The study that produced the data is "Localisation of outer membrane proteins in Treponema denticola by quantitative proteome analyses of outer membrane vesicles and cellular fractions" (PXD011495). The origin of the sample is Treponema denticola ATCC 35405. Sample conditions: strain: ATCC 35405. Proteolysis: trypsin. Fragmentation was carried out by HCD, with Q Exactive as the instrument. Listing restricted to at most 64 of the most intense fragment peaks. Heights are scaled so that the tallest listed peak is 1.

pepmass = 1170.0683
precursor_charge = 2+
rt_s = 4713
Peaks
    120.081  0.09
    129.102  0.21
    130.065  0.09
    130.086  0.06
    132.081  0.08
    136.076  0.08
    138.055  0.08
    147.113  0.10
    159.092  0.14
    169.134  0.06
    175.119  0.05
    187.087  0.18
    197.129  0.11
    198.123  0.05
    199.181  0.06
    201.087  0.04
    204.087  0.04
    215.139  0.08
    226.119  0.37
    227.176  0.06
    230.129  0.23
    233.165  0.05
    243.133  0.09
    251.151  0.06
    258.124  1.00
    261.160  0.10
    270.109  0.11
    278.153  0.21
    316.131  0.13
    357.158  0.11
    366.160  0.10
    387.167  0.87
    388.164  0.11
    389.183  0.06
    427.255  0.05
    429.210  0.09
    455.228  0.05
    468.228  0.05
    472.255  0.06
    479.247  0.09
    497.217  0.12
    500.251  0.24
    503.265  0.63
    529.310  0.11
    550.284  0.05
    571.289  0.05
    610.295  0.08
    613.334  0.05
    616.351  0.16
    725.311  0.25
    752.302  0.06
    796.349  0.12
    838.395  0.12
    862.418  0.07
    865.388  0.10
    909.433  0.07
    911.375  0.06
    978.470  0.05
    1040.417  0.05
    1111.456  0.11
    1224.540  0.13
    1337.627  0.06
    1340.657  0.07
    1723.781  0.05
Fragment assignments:
258.124,b2
387.167,b3
503.265,y4
226.119,int PQ
725.311,int PMHIMD
500.251,b4
230.129,a2
278.153,y2
129.102,y1-H2O
616.351,y5
159.092,imm(W)
316.131,int WE
497.217,int HIMD
357.158,int PQM
366.160,int PMH
147.113,y1
479.247,int PMHI
243.133,int EI
429.210,int WEI
215.139,int EI-CO
862.418,y7
1340.657,y11
199.181,int IL-CO
472.255,a4
389.183,y3-NH3
227.176,int IL
251.151,int HI
130.086,y1-NH3
613.334,b5
1723.781,b15
427.255,int EILA
198.123,int PQ-CO
201.087,int AE
Putative peptide: AWEILAEDAPMHIMDIPQMK - 0.99
Mods: none
Cleavages seen: 10 of 19
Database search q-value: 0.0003
Organism: Treponema denticola
Measured neutral mass: 2338.122 Da
Residues the ladder does not order: A1-W2, A6-A9, P10-I13, M14-D15, P17-Q18